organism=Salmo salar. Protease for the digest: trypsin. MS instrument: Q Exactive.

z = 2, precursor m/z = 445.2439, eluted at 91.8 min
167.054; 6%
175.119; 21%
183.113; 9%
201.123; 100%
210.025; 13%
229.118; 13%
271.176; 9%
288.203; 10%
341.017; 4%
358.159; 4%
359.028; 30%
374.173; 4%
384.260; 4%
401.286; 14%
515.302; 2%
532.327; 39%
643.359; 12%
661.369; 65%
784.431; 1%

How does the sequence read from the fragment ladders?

From precursor m/z 445.2439 and charge 2+, the neutral mass comes to 888.473 Da.

y ions: C-terminus first, starting mass water plus a proton (19.018):
y1 175.119: +156.101 = R
y2 288.203: +113.084 = L/I
y3 401.286: +113.083 = L/I
y4 532.327: +131.041 = M
y5 661.369: +129.042 = E
Last y ion to MH+: 228.11 = a gap (could be D + L/I, or E + V, or M + P, in either order)

From the N-terminus, the b series, with one proton (1.007) as its origin:
b2 229.118: +228.111 = a gap (could be D + L/I, or E + V, or M + P, in either order)
b3 358.159: +129.041 = E

That gives <228.111>EMLLR; these steps do not settle the rest. Any L could be I.

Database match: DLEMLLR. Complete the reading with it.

228.111: DL, 228.111 by calculation
The whole peptide comes to 888.474 Da, against 888.473 measured.

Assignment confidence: 0.99
Fragment annotation: 175.12 y1, 288.20 y2, 401.29 y3, 532.33 y4, 661.37 y5, 229.12 b2, 358.16 b3, 271.18 y2-17, 384.26 y3-17, 515.30 y4-17, 643.36 y5-18, 201.12 a2, 374.17 int(LEM)